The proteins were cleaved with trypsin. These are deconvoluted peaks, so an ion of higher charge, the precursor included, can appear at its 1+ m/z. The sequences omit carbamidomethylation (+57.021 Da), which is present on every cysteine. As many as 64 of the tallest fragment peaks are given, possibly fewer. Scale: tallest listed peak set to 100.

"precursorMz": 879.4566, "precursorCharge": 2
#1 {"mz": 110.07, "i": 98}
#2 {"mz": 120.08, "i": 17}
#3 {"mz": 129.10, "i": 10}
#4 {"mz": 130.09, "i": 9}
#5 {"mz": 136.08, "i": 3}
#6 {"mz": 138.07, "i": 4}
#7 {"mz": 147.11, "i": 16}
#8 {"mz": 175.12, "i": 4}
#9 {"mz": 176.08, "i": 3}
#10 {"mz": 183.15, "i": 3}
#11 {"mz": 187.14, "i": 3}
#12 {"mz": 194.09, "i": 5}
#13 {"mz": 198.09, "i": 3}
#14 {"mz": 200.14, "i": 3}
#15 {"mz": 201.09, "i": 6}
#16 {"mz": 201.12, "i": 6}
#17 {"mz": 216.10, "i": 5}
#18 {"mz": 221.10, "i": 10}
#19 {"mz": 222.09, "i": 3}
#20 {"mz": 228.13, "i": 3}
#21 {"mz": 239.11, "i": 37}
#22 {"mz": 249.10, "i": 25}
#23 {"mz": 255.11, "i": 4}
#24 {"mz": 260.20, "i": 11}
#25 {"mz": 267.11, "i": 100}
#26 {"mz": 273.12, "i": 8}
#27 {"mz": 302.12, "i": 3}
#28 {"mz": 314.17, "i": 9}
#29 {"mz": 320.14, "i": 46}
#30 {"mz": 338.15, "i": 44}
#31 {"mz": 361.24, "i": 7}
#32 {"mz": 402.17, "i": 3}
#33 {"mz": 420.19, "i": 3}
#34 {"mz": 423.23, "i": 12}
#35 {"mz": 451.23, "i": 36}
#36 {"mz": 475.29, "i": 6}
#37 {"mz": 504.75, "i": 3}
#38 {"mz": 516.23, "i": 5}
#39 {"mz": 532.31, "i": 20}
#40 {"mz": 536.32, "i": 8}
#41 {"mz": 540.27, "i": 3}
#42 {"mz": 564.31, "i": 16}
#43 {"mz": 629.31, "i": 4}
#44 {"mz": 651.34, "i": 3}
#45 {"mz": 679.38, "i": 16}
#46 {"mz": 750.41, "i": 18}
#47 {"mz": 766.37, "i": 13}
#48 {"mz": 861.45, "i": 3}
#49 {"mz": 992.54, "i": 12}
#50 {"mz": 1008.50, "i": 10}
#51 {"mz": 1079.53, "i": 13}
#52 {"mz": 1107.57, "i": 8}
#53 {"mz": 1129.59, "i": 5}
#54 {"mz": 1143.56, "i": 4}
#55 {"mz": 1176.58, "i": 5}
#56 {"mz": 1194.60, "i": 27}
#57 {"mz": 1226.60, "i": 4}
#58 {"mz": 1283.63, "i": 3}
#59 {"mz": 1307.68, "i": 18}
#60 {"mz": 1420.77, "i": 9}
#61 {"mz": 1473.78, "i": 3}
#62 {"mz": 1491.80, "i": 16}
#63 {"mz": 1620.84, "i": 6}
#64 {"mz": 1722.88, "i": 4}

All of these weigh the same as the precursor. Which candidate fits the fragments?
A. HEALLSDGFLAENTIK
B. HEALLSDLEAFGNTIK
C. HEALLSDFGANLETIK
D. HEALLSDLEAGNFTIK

It is B, HEALLSDLEAFGNTIK.

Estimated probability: 99%
Peak assignments: y1+ (147.11), y2+ (260.20), y3+ (361.24), y4+ (475.29), y5+ (532.31), y6+ (679.38), y7+ (750.41), y9+ (992.54), y10+ (1107.57), y11+ (1194.60), y12+ (1307.68), y13+ (1420.77), y14+ (1491.80), y15+ (1620.84), b2+ (267.11), b3+ (338.15), b4+ (451.23), b5+ (564.31), b6+ (651.34), b7+ (766.37), b9+ (1008.50), b9++ (504.75), b10+ (1079.53), b10++ (540.27), b11+ (1226.60), b12+ (1283.63), y1-H2O+ (129.10), y1-NH3+ (130.09), y11-H2O+ (1176.58), y14-H2O+ (1473.78), b2-H2O+ (249.10), b3-H2O+ (320.14), b8-H2O+ (861.45), a2+ (239.11), a4+ (423.23), a5+ (536.32), internal-NT-H2O (198.09), internal-EA (201.09), internal-LS (201.12), internal-NT (216.10), internal-GNT-H2O (255.11), internal-GNT (273.12), internal-EAL (314.17), internal-FGNT (420.19), H immonium (110.07), F immonium (120.08)